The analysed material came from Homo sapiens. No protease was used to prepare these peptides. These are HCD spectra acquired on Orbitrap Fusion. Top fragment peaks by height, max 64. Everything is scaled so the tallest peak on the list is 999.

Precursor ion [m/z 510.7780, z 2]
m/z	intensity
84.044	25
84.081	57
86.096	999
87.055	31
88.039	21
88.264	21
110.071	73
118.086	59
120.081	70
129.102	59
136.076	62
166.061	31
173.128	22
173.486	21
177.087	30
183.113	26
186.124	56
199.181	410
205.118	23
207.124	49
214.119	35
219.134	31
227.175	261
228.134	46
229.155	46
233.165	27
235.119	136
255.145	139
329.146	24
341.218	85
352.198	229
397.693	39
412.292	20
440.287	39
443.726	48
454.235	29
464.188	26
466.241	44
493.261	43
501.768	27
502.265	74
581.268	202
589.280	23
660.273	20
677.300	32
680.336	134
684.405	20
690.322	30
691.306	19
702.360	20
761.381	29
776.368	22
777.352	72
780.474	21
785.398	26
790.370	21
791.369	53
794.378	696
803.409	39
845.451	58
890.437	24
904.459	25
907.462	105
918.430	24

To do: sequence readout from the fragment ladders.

Since the precursor at m/z 510.7780 has charge 2+, its neutral mass is 1019.541 Da.

y ladder (C-terminus first), start = water + proton (19.018):
y1 118.086: +99.068 = V
y2 255.145: +137.059 = H
y3 352.198: +97.053 = P
y4 466.241: +114.043 = N
y5 581.268: +115.027 = D
y6 680.336: +99.068 = V
y7 794.378: +114.042 = N
y8 907.462: +113.084 = L/I
What is left from the last y ion to MH+: 113.09 = L/I

b ladder from the N-terminus, baseline proton = 1.007:
b2 227.175: +226.168 = maybe L/I + L/I
b3 341.218: +114.043 = N
b4 440.287: +99.069 = V

The spectrum is assigned to ILNVDNPHV, calculated mass 1019.540 Da. Caveat: nothing in these steps tells L from I.

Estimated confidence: almost certain
Labelled peaks: [(86.096, "imm(L/I)"), (87.055, "imm(N)"), (88.039, "imm(D)"), (110.071, "imm(H)"), (118.086, "y1"), (186.124, "int NV-CO"), (199.181, "a2"), (207.124, "int PH-CO"), (214.119, "int NV"), (227.175, "b2"), (228.134, "int LN"), (235.119, "int PH"), (255.145, "y2"), (329.146, "int NVD"), (341.218, "b3"), (352.198, "y3"), (397.693, "y7++"), (412.292, "a4"), (440.287, "b4"), (443.726, "b8-NH3++"), (454.235, "y8++"), (464.188, "int DNPH"), (466.241, "y4"), (501.768, "p-H2O++"), (502.265, "p-NH3++"), (581.268, "y5"), (680.336, "y6"), (776.368, "y7-H2O"), (777.352, "y7-NH3"), (794.378, "y7"), (890.437, "y8-NH3"), (907.462, "y8")]